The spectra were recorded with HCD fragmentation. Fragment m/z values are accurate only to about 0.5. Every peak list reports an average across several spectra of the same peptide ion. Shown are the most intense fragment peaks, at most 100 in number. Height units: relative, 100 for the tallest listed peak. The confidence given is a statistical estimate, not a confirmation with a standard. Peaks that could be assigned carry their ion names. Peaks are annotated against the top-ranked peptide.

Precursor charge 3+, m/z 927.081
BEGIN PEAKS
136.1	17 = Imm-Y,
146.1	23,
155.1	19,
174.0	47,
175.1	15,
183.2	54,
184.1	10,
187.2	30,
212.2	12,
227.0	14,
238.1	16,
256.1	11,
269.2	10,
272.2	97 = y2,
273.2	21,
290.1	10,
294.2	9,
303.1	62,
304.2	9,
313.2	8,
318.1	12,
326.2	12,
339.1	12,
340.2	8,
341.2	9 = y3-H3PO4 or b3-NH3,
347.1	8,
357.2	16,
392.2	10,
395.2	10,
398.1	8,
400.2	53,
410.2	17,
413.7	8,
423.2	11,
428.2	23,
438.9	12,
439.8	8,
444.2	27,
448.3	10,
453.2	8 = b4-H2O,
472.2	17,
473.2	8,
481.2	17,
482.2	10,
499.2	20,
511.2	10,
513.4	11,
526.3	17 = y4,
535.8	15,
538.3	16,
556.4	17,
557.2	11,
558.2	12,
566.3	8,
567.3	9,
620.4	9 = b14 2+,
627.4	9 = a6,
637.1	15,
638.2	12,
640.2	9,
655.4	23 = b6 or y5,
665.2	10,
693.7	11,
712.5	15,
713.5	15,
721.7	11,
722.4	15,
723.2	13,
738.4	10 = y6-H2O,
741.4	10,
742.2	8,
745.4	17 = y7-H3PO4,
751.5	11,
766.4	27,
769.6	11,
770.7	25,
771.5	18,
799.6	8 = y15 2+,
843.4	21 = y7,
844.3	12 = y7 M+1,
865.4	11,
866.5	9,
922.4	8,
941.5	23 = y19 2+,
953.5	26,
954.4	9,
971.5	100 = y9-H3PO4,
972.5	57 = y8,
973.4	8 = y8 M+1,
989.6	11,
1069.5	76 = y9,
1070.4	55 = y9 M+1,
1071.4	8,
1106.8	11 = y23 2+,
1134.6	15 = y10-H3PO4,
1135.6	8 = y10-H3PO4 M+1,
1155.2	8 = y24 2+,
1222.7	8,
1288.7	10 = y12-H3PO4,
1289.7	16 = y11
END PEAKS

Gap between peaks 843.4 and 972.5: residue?
Spacing 129.1 -> glutamate (E), residue mass 129.0.

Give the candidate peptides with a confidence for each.
MEPLPSATAAGVGGPGPGYPESTESS[Phospho]PR (prob. 95%)

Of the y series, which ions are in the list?
y2, y4, y7, y8, y9, y11, y15, y19, y23 and y24.

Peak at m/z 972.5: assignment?
mz=972.5; ion=y8; description=the last 8 residues (ESTESSPR), charge 1+

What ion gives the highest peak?
Peak at m/z 971.5, assigned y9-H3PO4: the last 9 residues (PESTESSPR), charge 1+ after loss of phosphoric acid.